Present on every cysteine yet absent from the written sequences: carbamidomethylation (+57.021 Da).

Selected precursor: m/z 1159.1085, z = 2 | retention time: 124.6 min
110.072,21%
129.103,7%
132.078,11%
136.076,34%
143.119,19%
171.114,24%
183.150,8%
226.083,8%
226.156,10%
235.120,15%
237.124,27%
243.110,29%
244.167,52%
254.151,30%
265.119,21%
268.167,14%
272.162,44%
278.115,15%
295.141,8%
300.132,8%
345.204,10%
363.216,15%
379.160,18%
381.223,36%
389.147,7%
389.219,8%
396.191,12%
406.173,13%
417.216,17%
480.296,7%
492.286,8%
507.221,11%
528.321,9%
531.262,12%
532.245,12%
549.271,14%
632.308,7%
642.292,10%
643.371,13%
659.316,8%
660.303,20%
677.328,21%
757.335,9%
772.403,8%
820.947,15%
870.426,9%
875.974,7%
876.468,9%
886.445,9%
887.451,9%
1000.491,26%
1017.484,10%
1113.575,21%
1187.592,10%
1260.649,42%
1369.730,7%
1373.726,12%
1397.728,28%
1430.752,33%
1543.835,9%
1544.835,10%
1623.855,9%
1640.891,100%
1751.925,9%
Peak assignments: 244.167 y2 +PK, 381.223 y3 +H, 480.296 y4 +V, 772.403 y6 +EY, 886.445 y7 +N, 1000.491 y8 +N, 1113.575 y9 +I, 1260.649 y10 +F, 1373.726 y11 +L, 1430.752 y12 +G, 1543.835 y13 +L, 1640.891 y14 +P, 820.947 y14^2, 171.114 b2 +GI, 272.162 b3 +T, 549.271 b5 +YN, 677.328 b6 +Q, 129.103 y1-18, 226.156 y2-18, 363.216 y3-18, 1623.855 y14-17, 1751.925 y15-17, 875.974 y15-18^2, 876.468 y15-17^2, 254.151 b3-18, 417.216 b4-18, 531.262 b5-18, 532.245 b5-17, 659.316 b6-18, 660.303 b6-17, 143.119 a2, 235.120 int. HP, 237.124 int. TY-28, 243.110 int. NQ, 265.119 int. TY, 268.167 int. PLG, 278.115 int. YN, 406.173 int. YNQ, 507.221 int. TYNQ, 528.321 int. PLGLF, 110.072 H immonium, 136.076 Y immonium, 887.451 y7+i, 1544.835 y13+i
Call: GITYNQPLGLFINNEYVHPK (99%)
Mods: none
Precursor error: +5.3 ppm
Share of listed intensity explained: 81%
Backbone bonds with an ion: 15 of 19
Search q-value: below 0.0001
Protein's organism: Candida albicans

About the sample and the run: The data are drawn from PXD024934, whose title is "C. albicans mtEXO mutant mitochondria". The sample under study is from Candida albicans. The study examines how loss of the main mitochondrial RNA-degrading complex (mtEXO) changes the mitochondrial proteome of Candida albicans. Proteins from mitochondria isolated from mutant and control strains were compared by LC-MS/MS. Recorded for this sample: material: isolated mitochondria; extract: FASP trypsin digest. Digest: trypsin. Mass spectrometer LTQ Orbitrap Elite, fragmentation HCD.